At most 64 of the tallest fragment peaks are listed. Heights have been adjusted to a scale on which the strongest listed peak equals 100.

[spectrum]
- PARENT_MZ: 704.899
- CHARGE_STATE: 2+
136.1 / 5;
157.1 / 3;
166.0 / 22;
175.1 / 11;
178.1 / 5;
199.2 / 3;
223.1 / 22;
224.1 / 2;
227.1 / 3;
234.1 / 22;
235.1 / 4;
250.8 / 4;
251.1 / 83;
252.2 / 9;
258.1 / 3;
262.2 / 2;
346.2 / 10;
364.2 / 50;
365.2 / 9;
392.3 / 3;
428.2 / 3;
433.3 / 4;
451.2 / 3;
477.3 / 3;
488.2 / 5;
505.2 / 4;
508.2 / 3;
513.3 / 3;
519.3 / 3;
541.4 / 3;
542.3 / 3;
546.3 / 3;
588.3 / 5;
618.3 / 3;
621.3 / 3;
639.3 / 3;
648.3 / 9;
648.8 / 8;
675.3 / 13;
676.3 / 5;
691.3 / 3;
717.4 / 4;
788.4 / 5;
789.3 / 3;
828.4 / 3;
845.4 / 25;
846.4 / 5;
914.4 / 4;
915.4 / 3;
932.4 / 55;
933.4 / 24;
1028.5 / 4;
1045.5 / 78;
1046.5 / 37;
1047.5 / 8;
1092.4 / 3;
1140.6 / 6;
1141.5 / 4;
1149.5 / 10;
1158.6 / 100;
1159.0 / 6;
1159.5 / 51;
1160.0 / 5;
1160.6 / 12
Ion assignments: 175.1 y1 +R, 505.2 y4 +NSE, 618.3 y5 +I, 675.3 y6 +G, 788.4 y7 +L, 845.4 y8 +G, 932.4 y9 +S, 1045.5 y10 +L, 1158.6 y11 +L, 648.3 y12^2+ +H, 251.1 b2 +IH, 364.2 b3 +L, 477.3 b4 +L, 621.3 b6 +SG, 157.1 y1-H2O, 488.2 y4-NH3, 828.4 y8-NH3, 914.4 y9-H2O, 1028.5 y10-NH3, 1140.6 y11-H2O, 234.1 b2-NH3, 346.2 b3-H2O, 546.3 b5-H2O, 223.1 a2, 365.2 b3 isotope, 676.3 y6 isotope, 789.3 y7 isotope, 846.4 y8 isotope, 933.4 y9 isotope, 1046.5 y10 isotope
ID: IHLLSGLGINSER
Est. probability: 99%
Mods: none; Elemental formula: C61H105N19O19; Monoisotopic mass: 1407.7834 Da; Cleavages seen: 10 of 12; From protein: Twin-arginine translocation pathway signal (Tery_3845, Q10XY7); Protein's organism: Trichodesmium erythraeum; Order not shown by the fragments: N10-E12

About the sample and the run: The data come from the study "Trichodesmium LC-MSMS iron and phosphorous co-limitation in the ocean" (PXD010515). Origin (species): Trichodesmium erythraeum IMS101. Recorded for this sample: strain: IMS101. Cleaved with trypsin. Spectra were acquired on Orbitrap Fusion. Fragment tolerance: 0.5 m/z.